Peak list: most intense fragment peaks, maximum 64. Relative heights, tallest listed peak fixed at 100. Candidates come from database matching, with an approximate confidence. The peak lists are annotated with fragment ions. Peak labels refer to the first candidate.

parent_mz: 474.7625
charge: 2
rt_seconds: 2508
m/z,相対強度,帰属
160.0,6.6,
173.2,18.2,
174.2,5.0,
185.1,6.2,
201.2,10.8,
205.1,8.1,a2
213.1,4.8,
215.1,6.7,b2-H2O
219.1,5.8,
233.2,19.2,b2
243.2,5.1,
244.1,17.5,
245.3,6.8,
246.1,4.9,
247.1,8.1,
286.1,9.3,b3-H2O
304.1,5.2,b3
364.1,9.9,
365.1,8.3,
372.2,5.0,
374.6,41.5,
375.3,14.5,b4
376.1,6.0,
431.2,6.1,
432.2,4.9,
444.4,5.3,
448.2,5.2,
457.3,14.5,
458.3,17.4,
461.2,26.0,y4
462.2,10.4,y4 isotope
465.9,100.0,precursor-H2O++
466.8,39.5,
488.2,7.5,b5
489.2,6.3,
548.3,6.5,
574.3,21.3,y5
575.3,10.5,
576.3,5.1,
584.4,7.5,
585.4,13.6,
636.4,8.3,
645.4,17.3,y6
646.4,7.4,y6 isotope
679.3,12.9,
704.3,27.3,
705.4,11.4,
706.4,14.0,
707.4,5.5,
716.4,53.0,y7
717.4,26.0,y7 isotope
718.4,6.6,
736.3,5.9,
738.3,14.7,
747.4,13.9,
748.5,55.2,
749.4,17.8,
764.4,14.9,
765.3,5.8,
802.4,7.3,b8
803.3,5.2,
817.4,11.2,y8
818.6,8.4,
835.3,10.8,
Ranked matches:
  MTAALSQVK | firm, 99%
Modifications: none | Formula: C40H73N11O13S | Calculated mass: 947.5110 Da | Mass error: -0.6 ppm | Explained intensity: 39% | Bond coverage: 6 of 8 | Protein's organism: Thermaerobacillus caldiproteolyticus | Observed mass: 947.510 Da | Peptide ends: one end was not made by the enzyme

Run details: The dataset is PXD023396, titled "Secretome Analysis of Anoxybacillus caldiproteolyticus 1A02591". The sample under study is from Thermaerobacillus caldiproteolyticus. Experimental condition: strain: 1A02591; material: culture supernatant (secretome); medium: casein medium (0.3% casein, 0.2% yeast extract, artificial seawater, pH 7.5); time: 12 h growth at 55°C; extract: TCA/acetone precipitated proteins, trypsin digest; genome: JAEILW000000000. For digestion, trypsin was used. The peptide ions were fragmented by CID; the mass spectrometer was LTQ Orbitrap Elite. Fragment tolerance: 0.5 m/z.